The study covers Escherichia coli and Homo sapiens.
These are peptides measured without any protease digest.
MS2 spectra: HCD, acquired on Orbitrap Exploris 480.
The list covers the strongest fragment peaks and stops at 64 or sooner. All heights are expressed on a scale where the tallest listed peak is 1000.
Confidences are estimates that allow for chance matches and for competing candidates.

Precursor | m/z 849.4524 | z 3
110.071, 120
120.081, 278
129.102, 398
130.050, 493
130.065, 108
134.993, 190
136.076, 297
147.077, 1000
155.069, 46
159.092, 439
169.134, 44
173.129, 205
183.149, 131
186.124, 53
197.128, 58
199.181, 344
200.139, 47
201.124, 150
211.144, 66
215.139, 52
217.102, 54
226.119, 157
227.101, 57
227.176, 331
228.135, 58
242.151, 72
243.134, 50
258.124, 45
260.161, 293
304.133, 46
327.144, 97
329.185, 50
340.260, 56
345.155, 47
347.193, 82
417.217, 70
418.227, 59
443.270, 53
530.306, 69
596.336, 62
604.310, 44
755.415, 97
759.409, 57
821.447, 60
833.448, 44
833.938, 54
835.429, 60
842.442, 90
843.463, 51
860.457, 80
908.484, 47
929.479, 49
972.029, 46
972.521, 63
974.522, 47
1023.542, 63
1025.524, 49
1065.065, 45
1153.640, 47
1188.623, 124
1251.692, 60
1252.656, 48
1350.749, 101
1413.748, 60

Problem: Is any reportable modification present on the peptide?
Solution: No, none.

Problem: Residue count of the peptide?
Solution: 23 residues in total.

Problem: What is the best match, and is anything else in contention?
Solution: LLLCSPQPDGKVVYTSLQWASLQ
ID confidence: 99%

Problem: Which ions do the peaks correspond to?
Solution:
130.05 → y1-NH3
136.08 → Imm-Y
147.08 → y1
159.09 → Imm-W
173.13 → internal SL-CO
186.12 → internal GK
199.18 → a2
201.12 → internal SL
217.10 → internal LC
226.12 → internal PQ
227.18 → b2
242.15 → y2-H2O
243.13 → y2-NH3
258.12 → internal WA
260.16 → y2
304.13 → internal LCS
327.14 → internal WAS-H2O
329.19 → y3-H2O
340.26 → b3
345.16 → internal WAS
347.19 → y3
417.22 → internal LLCS
418.23 → y4
443.27 → b4
530.31 → b5
604.31 → y5
755.42 → b7
842.44 → b16-H2O²⁺
972.03 → b18²⁺
1065.07 → b19²⁺
1251.69 → b12
1350.75 → b13